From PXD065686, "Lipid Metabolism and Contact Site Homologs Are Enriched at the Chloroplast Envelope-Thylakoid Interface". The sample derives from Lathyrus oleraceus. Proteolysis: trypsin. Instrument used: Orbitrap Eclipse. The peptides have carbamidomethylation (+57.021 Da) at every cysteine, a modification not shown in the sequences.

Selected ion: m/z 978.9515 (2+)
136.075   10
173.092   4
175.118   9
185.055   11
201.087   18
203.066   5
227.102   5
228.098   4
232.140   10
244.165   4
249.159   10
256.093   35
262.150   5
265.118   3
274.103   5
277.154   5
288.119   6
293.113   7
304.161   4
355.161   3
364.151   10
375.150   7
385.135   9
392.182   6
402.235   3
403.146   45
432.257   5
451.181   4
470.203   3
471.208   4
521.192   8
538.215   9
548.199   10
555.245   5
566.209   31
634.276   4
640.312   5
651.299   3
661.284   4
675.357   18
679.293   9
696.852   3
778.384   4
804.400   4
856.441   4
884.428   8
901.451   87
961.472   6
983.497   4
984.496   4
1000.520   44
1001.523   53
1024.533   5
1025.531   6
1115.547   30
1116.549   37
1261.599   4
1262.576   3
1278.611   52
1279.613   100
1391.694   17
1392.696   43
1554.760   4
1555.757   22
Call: DSAEYIYDVPEGWKER, 99%
PTMs: none
Elemental formula: C88H125N21O30
Backbone bonds with an ion: 13 of 15
Taxon: Pisum sativum
Stretches of unproven order: D1-S2, G12-W13
Assigned peaks: y7 901.451, y8 iso1 1001.523, y10 1278.611, b4 403.146, y8 1000.520, y9 iso1 1116.549, b3-H2O 256.093, b5 566.209, y9 1115.547, y5 675.357, internal AE 201.087, y11 1391.694, b2-H2O 185.055, internal AEY 364.151, b5-H2O 548.199, immonium Y 136.075, internal YI-CO 249.159, b4-H2O 385.135, a5 538.215, y1 175.118, b6 679.293, y7-NH3 884.428, a4 375.150, internal EY 293.113, internal SAE 288.119, internal IYD 392.182, b3 274.103, internal YI 277.154, internal YIYD 555.245, internal PE 227.102, y3 432.257, b2 203.066, internal AE-CO 173.092, y2 304.161, internal SAEY 451.181, y12 1554.760, y8-NH3 iso1 984.496, y6 804.400, y8-NH3 983.497, b6-H2O 661.284, internal EY-CO 265.118, a6 651.299, internal PEGW 470.203